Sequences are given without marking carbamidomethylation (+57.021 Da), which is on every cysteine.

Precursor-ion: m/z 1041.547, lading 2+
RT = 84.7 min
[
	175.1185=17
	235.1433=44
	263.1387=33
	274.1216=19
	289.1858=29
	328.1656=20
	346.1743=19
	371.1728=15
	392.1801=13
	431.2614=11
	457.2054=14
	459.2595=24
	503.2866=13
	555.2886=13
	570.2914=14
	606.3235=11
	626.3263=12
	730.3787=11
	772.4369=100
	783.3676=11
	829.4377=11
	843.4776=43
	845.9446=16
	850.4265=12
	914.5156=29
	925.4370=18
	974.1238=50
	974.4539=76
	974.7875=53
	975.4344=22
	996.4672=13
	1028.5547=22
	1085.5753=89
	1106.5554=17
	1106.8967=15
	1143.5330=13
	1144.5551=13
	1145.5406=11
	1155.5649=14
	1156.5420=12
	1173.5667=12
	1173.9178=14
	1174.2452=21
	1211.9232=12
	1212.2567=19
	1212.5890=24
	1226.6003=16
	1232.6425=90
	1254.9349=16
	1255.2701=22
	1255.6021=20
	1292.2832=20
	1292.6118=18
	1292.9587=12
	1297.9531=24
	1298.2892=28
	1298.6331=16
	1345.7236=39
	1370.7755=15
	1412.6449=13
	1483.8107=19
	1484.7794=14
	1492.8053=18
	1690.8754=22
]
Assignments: a2 = 235.1433, b2 = 263.1387, int(CL) = 274.1216, y3 = 289.1858, int(PTF-H2O) = 328.1656, int(PTF) = 346.1743, int(PCL) = 371.1728, b3 = 392.1801, int(PTFL) = 459.2595, int(PTFLF) = 606.3235, y7 = 772.4369, y8 = 843.4776, y16(2+) = 845.9446, b7 = 850.4265, y9 = 914.5156, y10 = 1028.5547, y11 = 1085.5753, y12 = 1232.6425, b12-H2O = 1292.6118, y13 = 1345.7236, y14 = 1492.8053, y16 = 1690.8754
Call: YVEPTFLFGNAAPCLIAAK (very likely, 90%)
Formula: C98H148N22O26S | Theoretical neutral mass: 2081.0656 Da | Backbone bonds with an ion: 11 of 18 | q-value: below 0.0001 | Protein: Cytochrome P450 (100121139, A0A7M6UFX5) | Precursor neutral mass: 2081.079 Da | Stretches of unproven order: Y1-V2, P4-T5, P13-I16, A17-K19

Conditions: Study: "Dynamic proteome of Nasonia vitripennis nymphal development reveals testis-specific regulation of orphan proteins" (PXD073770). Species sampled: Nasonia vitripennis. The enzyme used for digestion was trypsin. Measured on Q Exactive HF.